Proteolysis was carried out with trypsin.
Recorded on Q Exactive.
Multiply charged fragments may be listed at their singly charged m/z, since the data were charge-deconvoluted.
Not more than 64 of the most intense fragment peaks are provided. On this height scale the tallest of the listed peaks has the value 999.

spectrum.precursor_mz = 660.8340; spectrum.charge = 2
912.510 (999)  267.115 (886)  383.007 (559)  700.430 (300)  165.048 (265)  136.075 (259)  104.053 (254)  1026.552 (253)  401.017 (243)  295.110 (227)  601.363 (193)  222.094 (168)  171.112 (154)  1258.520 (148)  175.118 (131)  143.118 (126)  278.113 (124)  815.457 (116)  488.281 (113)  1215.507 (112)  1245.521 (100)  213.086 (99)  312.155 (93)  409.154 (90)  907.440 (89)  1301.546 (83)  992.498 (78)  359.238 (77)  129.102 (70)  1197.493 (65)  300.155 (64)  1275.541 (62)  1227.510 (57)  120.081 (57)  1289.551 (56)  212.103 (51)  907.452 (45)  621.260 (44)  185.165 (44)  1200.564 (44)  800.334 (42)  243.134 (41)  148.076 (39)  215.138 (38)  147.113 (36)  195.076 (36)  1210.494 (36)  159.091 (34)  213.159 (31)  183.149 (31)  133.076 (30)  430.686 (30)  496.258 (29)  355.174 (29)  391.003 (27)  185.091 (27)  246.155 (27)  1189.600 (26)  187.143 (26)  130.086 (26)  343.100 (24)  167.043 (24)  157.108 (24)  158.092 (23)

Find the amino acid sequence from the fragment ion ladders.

From precursor m/z 660.8340 and charge 2+, the neutral mass comes to 1319.653 Da.

y series from the C-terminal end, starting value H2O + H+ (19.018):
y1 175.118: +156.100 = R
y2 246.155: +71.037 = A
y3 359.238: +113.083 = L/I
y4 488.281: +129.043 = E
y5 601.363: +113.082 = L/I
y6 700.430: +99.067 = V
y7 815.457: +115.027 = D
y8 912.510: +97.053 = P
y9 1026.552: +114.042 = N
Final y -> MH+: 294.11 = a gap that fits F + M(+15.99), or M + Y (order open)

Stepping through the b ions from the N-terminus, beginning from a proton (1.007):
b2 295.110: +294.103 = a gap that fits F + M(+15.99), or M + Y (order open)
b3 409.154: +114.044 = N

Partial sequence: <gap 294.103>NPDVLELAR. L is written for L/I.

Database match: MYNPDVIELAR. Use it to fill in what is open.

MY weighs 294.104, for the gap of 294.103.
Whole peptide: calculated 1319.654 Da, measured 1319.653.

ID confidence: 99%
Ions assigned: y(1) at 175.118, y(2) at 246.155, y(3) at 359.238, y(4) at 488.281, y(5) at 601.363, y(6) at 700.430, y(7) at 815.457, y(8) at 912.510, y(9) at 1026.552, b(2) at 295.110, b(3) at 409.154, y(1)-H2O at 157.108, y(1)-NH3 at 158.092, a(2) at 267.115, int. PD-CO at 185.091, int. VI-CO at 185.165, int. NP at 212.103, int. PD at 213.086, int. VI at 213.159, int. IE-CO at 215.138, int. IE at 243.134, int. YN at 278.113, int. PDV at 312.155, immonium M at 104.053, immonium Y at 136.075